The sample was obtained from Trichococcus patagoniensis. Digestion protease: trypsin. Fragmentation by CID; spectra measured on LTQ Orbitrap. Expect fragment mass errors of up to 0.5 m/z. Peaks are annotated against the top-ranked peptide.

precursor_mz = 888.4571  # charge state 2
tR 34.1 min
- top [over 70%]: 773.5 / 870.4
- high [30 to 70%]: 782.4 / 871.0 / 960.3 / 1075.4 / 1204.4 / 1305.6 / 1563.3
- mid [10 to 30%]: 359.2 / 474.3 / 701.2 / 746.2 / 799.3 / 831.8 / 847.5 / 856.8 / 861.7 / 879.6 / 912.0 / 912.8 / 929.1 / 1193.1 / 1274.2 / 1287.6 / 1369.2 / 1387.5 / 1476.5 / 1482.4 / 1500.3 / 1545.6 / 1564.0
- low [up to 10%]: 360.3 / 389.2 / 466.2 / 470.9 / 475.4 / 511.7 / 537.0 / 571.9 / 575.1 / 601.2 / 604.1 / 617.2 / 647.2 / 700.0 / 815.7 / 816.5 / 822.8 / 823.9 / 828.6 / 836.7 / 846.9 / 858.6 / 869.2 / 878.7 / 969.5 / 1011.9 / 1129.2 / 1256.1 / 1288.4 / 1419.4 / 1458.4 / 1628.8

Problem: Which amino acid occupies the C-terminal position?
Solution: K, lysine.

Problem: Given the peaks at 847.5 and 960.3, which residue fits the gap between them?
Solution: The gap is 112.8, which matches leucine or isoleucine (L/I), residue mass 113.1.

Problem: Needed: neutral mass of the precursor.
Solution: 1774.900 Da. Working: subtract the proton mass 1.00728 from the m/z, then multiply by 2.

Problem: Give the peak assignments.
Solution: 389.2 -> y3 +IEK, 617.2 -> y5 +DL, 746.2 -> y6 +E, 847.5 -> y7 +T, 960.3 -> y8 +L, 1075.4 -> y9 +D, 1204.4 -> y10 +E, 1305.6 -> y11 +T, 1419.4 -> y12 +N, 1476.5 -> y13 +G, 1563.3 -> y14 +S, 782.4 -> y14^2, 831.8 -> y15^2 +V, 470.9 -> b5, 571.9 -> b6 +T, 701.2 -> b7 +E, 929.1 -> b9 +DL, 1274.2 -> b12 +TED, 1387.5 -> b13 +L, 1500.3 -> b14 +I, 1287.6 -> y11-18, 1458.4 -> y13-18, 1545.6 -> y14-18, 822.8 -> y15-18^2, 799.3 -> b8-17, 1482.4 -> b14-18, 879.6 -> parent-18^2, 1288.4 -> y11-18+i

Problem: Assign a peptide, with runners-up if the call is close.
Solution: IVSGNTEDLTEDLIEK [very high, 99%]

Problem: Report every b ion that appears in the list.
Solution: b5, b6, b7, b9, b12, b13 and b14.